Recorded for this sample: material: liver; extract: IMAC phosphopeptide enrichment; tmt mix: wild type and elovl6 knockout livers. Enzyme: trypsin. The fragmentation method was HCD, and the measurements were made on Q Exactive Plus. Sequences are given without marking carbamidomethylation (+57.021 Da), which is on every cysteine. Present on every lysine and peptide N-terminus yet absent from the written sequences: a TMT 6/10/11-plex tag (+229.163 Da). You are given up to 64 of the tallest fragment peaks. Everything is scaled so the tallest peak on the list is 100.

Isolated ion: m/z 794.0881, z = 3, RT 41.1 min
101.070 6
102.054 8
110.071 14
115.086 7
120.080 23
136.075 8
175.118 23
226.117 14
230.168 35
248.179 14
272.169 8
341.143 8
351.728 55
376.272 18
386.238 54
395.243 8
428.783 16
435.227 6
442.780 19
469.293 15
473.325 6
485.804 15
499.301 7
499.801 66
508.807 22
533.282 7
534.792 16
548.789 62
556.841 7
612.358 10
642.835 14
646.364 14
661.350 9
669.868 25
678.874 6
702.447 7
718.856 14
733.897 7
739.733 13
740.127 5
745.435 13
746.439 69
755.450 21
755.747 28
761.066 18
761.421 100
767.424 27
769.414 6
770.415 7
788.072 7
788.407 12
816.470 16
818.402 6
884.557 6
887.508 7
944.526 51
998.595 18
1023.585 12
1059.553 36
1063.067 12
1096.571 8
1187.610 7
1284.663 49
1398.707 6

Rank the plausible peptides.
1. KDS(ph)INPQDGAAVIQVMR - almost certain, 99%

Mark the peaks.
175.118 = y1 | 533.282 = y4 | 646.364 = y5 | 745.435 = y6 | 816.470 = y7 | 887.508 = y8 | 944.526 = y9 | 1059.553 = y10 | 1187.610 = y11 | 1284.663 = y12 | 642.835 = y12(2+) | 1398.707 = y13 | 702.447 = b2 | 351.728 = b2(2+) | 435.227 = b3(2+) | 1096.571 = b5 | 548.789 = b5(2+) | 661.350 = b7(2+) | 718.856 = b8(2+) | 818.402 = b11(2+) | 386.238 = b3-H3PO4(2+) | 884.557 = b4-H3PO4 | 442.780 = b4-H3PO4(2+) | 998.595 = b5-H3PO4 | 499.801 = b5-H3PO4(2+) | 612.358 = b7-H3PO4(2+) | 669.868 = b8-H3PO4(2+) | 733.897 = b10-H3PO4(2+) | 769.414 = b11-H3PO4(2+) | 761.421 = p-H3PO4(3+) | 788.072 = p-H2O(3+) | 788.407 = p-NH3(3+) | 226.117 = PQ internal | 341.143 = PQD internal | 101.070 = Q immonium | 230.168 = tag ion

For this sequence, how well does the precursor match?
The calculated value is m/z 794.0869, and the resulting error is +1.6 ppm.

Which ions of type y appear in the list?
y1, y4, y5, y6, y7, y8, y9, y10, y11, y12 and y13.